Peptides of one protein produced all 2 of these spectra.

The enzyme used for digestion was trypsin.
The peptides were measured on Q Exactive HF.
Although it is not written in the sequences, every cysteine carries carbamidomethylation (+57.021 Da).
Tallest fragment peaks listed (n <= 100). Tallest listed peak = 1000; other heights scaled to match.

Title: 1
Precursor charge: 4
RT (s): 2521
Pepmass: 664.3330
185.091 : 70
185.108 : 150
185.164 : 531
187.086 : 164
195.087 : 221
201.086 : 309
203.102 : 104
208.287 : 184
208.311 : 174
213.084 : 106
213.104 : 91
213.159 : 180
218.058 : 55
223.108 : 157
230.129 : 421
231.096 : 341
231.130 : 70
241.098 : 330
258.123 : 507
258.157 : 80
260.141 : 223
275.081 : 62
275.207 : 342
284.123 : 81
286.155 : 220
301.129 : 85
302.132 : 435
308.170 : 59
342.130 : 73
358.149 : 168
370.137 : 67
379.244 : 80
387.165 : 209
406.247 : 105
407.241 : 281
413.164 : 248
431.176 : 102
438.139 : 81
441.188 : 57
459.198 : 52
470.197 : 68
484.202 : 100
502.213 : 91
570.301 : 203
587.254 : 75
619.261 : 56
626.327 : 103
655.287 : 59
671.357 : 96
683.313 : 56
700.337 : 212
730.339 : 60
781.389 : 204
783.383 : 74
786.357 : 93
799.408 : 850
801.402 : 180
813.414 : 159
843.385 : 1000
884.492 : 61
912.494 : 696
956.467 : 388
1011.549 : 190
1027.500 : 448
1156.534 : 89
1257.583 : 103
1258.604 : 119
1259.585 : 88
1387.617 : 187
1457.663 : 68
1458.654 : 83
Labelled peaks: 275.21 (y2), 406.25 (y3), 626.33 (y5), 786.36 (y6), 843.39 (y7), 956.47 (y8), 1027.50 (y9), 1156.53 (y10), 1257.58 (y11), 1457.66 (y13), 213.16 (b2), 407.24 (b4), 570.30 (b5), 671.36 (b6), 799.41 (b7), 912.49 (b8), 1011.55 (b9), 781.39 (b7-H2O), 185.16 (a2), 379.24 (a4), 884.49 (a8), 195.09 (internal GH), 201.09 (internal AE), 203.10 (internal ET-CO), 213.08 (internal ET-H2O), 218.06 (internal GC), 230.13 (internal WA-CO), 231.10 (internal ET), 258.12 (internal WA), 258.16 (internal VW-CO), 260.14 (internal MK), 275.08 (internal GCG), 284.12 (internal AET-H2O), 286.16 (internal VW), 301.13 (internal HY), 302.13 (internal AET), 308.17 (internal IGH), 358.15 (internal GHY), 387.17 (internal WAE), 431.18 (internal AETE), 438.14 (internal GCGY), 459.20 (internal GHYT), 1458.65 (y13 M+1)
Assignment: VIGHYTQLVWAETEAIGCGYMKK (confidence 99%)

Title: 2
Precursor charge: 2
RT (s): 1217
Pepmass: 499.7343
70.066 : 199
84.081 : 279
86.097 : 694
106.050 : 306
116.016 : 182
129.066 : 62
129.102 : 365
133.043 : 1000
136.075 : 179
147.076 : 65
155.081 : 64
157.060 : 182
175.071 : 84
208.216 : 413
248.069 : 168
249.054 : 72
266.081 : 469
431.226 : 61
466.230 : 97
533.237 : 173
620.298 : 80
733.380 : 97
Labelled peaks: 106.05 (y1), 266.08 (y2), 533.24 (y5), 175.07 (b2), 466.23 (b4), 620.30 (b6), 733.38 (b7), 248.07 (y2-H2O), 157.06 (b2-H2O), 147.08 (a2), 155.08 (internal PG), 431.23 (internal YPGL), 70.07 (imm(P)), 84.08 (imm(K-NH3)), 86.10 (imm(L/I)), 133.04 (imm(C(cam))), 136.08 (imm(Y))
Assignment: SSKYPGLCS (confidence 99%)

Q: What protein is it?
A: Cysteine-rich venom protein (A0A646QDZ6, Hemiscolopendra marginata).

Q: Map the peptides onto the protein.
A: VIGHYTQLVWAETEAIGCGYMKK (144-166), SSKYPGLCS (204-212).

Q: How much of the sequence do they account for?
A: The peptides cover 32 of the 212 residues, i.e. 15%.